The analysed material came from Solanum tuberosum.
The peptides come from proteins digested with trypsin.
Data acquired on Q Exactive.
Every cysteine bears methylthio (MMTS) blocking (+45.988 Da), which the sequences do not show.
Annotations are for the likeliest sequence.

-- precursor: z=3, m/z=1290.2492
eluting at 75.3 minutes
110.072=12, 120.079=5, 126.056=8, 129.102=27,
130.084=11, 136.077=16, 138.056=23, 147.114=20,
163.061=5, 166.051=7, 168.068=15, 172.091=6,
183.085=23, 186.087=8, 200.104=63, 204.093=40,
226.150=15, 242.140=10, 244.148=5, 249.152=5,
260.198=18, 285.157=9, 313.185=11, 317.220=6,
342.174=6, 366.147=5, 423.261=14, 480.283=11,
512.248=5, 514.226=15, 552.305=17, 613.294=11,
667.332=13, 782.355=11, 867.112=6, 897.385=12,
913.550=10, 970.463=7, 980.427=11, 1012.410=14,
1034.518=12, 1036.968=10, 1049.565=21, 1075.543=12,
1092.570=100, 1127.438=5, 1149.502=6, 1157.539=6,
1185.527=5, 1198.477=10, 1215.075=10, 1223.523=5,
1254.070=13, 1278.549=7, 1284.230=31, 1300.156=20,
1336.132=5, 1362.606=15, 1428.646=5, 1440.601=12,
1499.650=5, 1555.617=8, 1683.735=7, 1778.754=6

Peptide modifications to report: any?
No reportable modification.

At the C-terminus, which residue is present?
Lysine, i.e. K.

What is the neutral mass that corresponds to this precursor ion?
Neutral mass = 3 × (m/z − 1.00728) = 3867.726 Da.

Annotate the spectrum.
{"Imm-H": 110.07, "Imm-F": 120.08, "y1-H2O": 129.10, "y1-NH3": 130.08, "Imm-Y": 136.08, "y1": 147.11, "b2": 200.10, "y2": 260.20, "b3": 313.19, "y3": 423.26, "y4": 552.31, "y5": 667.33, "y6": 782.36, "y7": 897.39, "b9": 970.46, "b17²⁺": 980.43, "y8": 1012.41, "b18²⁺": 1036.97, "y9": 1127.44, "b20²⁺": 1157.54, "y20²⁺": 1185.53, "y10": 1198.48, "b21²⁺": 1215.08, "y21²⁺": 1254.07, "p-H2O³⁺": 1284.23, "b23²⁺": 1336.13, "b12": 1362.61, "y12": 1440.60, "b13": 1499.65, "y13": 1555.62, "y14": 1683.74, "y30²⁺": 1778.75}

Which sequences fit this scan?
AQLSATFNHYNDHHGHEIIKDLEADDDDDEYLK
How sure: secure, 99%

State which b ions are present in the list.
b2, b3, b9, b12, b13, b17, b18, b20, b21 and b23.